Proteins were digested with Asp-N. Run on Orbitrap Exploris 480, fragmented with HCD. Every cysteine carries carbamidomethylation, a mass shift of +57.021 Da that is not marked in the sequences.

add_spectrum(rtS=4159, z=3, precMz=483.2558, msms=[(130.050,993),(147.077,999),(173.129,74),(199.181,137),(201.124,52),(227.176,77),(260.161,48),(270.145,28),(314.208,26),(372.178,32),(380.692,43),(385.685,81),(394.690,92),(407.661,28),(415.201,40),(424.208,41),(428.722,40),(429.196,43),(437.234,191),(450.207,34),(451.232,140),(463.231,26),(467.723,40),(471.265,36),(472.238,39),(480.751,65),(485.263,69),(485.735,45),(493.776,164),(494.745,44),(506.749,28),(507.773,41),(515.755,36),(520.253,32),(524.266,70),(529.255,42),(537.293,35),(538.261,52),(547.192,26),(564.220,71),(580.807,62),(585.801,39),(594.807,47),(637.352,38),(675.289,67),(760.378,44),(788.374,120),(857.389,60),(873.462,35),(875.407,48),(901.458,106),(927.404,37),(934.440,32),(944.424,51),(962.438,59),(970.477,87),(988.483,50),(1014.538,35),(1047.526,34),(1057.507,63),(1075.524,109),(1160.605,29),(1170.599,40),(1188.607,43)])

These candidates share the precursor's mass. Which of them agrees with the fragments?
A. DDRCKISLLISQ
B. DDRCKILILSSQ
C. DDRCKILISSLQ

(C)
Number of matched b and y ions: 8 for A, 9 for B and 12 for C.

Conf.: high, 99%
Marked peaks:
y1-NH3: 130.050
y1: 147.077
internal IS-CO: 173.129
internal IL-CO: 199.181
internal IS: 201.124
internal IL: 227.176
y2: 260.161
internal LIS: 314.208
b6-H2O++: 385.685
b6++: 394.690
b7++: 451.232
b8++: 507.773
b4: 547.192
b10-H2O++: 585.801
b10++: 594.807
b5: 675.289
a6: 760.378
b6: 788.374
a7: 873.462
b7: 901.458
b8: 1014.538
a10: 1160.605
b10-H2O: 1170.599
b10: 1188.607